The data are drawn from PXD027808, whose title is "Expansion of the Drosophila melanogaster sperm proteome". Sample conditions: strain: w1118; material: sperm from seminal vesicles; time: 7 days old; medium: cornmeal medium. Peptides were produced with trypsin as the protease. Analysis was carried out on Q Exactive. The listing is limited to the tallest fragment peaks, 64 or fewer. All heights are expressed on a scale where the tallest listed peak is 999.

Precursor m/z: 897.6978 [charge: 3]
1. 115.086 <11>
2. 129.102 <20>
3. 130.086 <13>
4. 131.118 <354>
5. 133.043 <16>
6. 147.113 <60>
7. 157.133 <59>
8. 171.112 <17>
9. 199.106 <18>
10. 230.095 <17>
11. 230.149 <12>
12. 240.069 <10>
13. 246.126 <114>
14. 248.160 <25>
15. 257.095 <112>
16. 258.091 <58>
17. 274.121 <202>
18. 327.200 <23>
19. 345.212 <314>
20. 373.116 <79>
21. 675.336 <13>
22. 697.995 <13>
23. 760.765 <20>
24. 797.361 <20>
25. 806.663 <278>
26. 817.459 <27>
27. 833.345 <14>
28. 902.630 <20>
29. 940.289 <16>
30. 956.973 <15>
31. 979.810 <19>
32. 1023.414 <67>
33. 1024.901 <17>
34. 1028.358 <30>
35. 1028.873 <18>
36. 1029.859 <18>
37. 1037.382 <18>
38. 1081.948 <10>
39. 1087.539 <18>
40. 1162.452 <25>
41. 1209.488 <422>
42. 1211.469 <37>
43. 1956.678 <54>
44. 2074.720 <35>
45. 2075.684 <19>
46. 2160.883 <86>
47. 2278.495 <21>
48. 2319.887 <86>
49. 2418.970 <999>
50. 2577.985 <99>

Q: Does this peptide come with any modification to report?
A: Reportable modification: yes; carbamidomethylation on C2, carbamidomethylation on C4, carbamidomethylation on C7 and carbamidomethylation on C15.

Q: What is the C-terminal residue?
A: K = lysine.

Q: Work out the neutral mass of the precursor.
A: First m/z − 1.00728, then × 3: 2690.072 Da.

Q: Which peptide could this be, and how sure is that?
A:
* LC[Carbamidomethyl]PC[Carbamidomethyl]DYC[Carbamidomethyl]EDEFDREC[Carbamidomethyl]PTVPTK (high, 99%)

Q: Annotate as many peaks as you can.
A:
ion	m/z
y1-H2O	129.102
y1-NH3	130.086
Imm-C(cam)	133.043
y1	147.113
y2-H2O	230.149
a2	246.126
y2	248.160
b2	274.121
y3-H2O	327.200
y3	345.212
int(PC[Carbamidomethyl]D)	373.116
y11++	675.336
y13++	797.361
y19+++	806.663
y9	1087.539
y19++	1209.488
y17	2160.883
y20	2577.985